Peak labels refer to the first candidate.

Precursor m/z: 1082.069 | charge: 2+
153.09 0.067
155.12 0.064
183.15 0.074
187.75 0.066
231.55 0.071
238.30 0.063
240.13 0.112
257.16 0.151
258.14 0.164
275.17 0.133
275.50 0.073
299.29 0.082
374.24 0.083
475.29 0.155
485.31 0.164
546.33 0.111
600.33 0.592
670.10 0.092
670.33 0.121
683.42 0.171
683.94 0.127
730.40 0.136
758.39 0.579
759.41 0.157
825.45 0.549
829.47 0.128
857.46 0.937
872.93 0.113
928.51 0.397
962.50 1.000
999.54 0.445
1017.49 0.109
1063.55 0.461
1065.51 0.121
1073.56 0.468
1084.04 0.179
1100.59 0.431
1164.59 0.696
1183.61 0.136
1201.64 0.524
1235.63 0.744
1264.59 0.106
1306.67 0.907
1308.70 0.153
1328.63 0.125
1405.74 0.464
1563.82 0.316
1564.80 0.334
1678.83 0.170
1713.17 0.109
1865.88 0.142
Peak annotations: 257.16 y2-H2O, 258.14 y2-NH3, 275.17 y2, 374.24 y3, 475.29 y4, 485.31 b5, 546.33 y5, 600.33 b6, 758.39 b8, 829.47 a9, 857.46 b9, 928.51 b10, 962.50 y9, 999.54 b11, 1063.55 y10, 1073.56 precursor-NH3(2+), 1100.59 b12, 1164.59 y11, 1201.64 b13, 1235.63 y12, 1306.67 y13, 1405.74 y14, 1563.82 y16, 1678.83 y17
Top candidate: KVASVDSAVAATTPTSMATVQK - very strong, 99%
Modified residues: none | Explained intensity: 74% | From protein: Protein CUSTOS (CUSTOS, Q96C57) | Residues: 199-220 | Observed mass: 2162.123 Da | Stretches of unproven order: K1-V5, S7-A8, P14-M17, Q21-K22

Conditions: Material from Homo sapiens was analysed. Experimental condition: method: label-free. Protein cleavage by trypsin. Ions fragmented via HCD.